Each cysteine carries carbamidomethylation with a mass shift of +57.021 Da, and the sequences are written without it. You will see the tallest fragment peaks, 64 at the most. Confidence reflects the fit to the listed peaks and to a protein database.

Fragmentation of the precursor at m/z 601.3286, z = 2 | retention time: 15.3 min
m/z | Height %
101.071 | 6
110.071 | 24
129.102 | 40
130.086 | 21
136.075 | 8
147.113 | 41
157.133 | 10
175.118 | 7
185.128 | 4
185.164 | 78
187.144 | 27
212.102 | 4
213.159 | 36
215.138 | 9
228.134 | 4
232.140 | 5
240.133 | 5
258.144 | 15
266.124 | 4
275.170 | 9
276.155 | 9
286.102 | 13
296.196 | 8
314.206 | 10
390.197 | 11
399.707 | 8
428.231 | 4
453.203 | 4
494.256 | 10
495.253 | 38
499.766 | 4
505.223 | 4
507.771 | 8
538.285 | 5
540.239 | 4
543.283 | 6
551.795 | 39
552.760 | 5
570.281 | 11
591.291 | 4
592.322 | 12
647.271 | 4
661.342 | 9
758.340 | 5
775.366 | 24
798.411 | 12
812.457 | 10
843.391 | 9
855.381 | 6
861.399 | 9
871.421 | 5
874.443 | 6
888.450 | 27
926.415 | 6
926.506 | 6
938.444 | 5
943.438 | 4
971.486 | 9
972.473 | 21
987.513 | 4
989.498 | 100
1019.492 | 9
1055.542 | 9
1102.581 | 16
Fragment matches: 147.113 y1 | 276.155 y2 | 390.197 y3 | 505.223 y4 | 775.366 y6 | 888.450 y7 | 989.498 y8 | 495.253 y8++ | 1102.581 y9 | 551.795 y9++ | 213.159 b2 | 314.206 b3 | 812.457 b7 | 926.506 b8 | 1055.542 b9 | 129.102 y1-H2O | 130.086 y1-NH3 | 258.144 y2-H2O | 758.340 y6-NH3 | 871.421 y7-NH3 | 971.486 y8-H2O | 972.473 y8-NH3 | 543.283 y9-NH3++ | 296.196 b3-H2O | 185.164 a2 | 592.322 parent-H2O++ | 187.144 int LT-CO | 215.138 int LT | 228.134 int IN
Best candidate: VLTINRDNEK
Certainty: 99%
PTMs: none
Precursor mass error: -3.0 ppm
Backbone bonds with an ion: 8 of 9
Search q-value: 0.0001
Neutral mass: 1200.643 Da
Residues the ladder does not order: N5-R6

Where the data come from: The analysed material came from Actinia fragacea. Sample details: material: nematocysts; extract: SDT buffer protein extract, trypsin digest. Protein cleavage by trypsin. Source instrument: Q Exactive HF.